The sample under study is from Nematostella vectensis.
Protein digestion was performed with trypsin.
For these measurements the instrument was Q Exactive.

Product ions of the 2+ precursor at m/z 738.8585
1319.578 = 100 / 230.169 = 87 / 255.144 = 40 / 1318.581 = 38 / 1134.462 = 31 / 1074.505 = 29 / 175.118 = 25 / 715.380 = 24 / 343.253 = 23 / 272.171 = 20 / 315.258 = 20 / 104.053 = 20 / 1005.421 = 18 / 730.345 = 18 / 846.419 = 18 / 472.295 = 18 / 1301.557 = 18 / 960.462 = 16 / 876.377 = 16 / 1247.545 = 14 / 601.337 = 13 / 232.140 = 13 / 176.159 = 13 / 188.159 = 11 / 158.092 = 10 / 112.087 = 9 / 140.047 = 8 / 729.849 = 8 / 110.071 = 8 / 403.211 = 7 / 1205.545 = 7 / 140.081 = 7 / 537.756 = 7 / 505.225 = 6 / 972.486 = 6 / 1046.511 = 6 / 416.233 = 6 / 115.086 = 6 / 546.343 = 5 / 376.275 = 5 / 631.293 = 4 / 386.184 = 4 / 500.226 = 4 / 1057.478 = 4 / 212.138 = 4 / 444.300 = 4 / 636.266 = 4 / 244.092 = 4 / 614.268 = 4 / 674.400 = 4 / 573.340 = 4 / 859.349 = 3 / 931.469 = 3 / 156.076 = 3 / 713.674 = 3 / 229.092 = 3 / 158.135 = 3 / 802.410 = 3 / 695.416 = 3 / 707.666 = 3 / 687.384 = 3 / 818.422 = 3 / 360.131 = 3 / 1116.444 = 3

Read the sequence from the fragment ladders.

Precursor: m/z 738.8585; charge: 2+; neutral mass: 1475.702 Da.

y ladder as read from the C-terminus, with water plus a proton (19.018) as the base:
y1 175.118: +156.100 = R
y2 272.171: +97.053 = P
y3 403.211: +131.040 = M
y5 631.293: +228.082 = maybe M + P, or N + N; order not shown
y7 876.377: +245.084 = maybe M + N; order not shown
y8 1005.421: +129.044 = E
y9 1134.462: +129.041 = E
Delta (MH+ - last y): 342.25 = L/I with the terminal +229.16

b series, N-terminal residue first, counted from a proton (1.007):
b1 343.253: +342.246 = L/I with the terminal +229.16
b2 472.295: +129.042 = E
b3 601.337: +129.042 = E
b4 715.380: +114.043 = N
b5 846.419: +131.039 = M
b6 960.462: +114.043 = N
b7 1074.505: +114.043 = N
b8 1205.545: +131.040 = M
Delta (MH+ - H2O - last b): 253.15 = maybe P + R; order not shown

We match the spectrum to [TMT6plex]-IEENMNNMPR, calculated mass 1475.706 Da. Caveat: nothing in these steps tells L from I.

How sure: secure
Assigned peaks: 104.053 (imm(M)), 112.087 (imm(R-NH3)), 158.092 (y1-NH3+), 175.118 (y1+), 229.092 (internal NN), 230.169 (intact tag), 244.092 (internal EN), 255.144 (y2-NH3+), 272.171 (y2+), 315.258 (a1+), 343.253 (b1+), 360.131 (internal NMN), 386.184 (y3-NH3+), 403.211 (y3+), 444.300 (a2+), 472.295 (b2+), 500.226 (y4-NH3+), 573.340 (a3+), 601.337 (b3+), 614.268 (y5-NH3+), 631.293 (y5+), 687.384 (a4+), 715.380 (b4+), 729.849 (precursor-H2O++), 730.345 (precursor-NH3++), 818.422 (a5+), 846.419 (b5+), 859.349 (y7-NH3+), 876.377 (y7+), 960.462 (b6+), 1005.421 (y8+), 1046.511 (a7+), 1057.478 (b7-NH3+), 1074.505 (b7+), 1116.444 (y9-H2O+), 1134.462 (y9+), 1205.545 (b8+)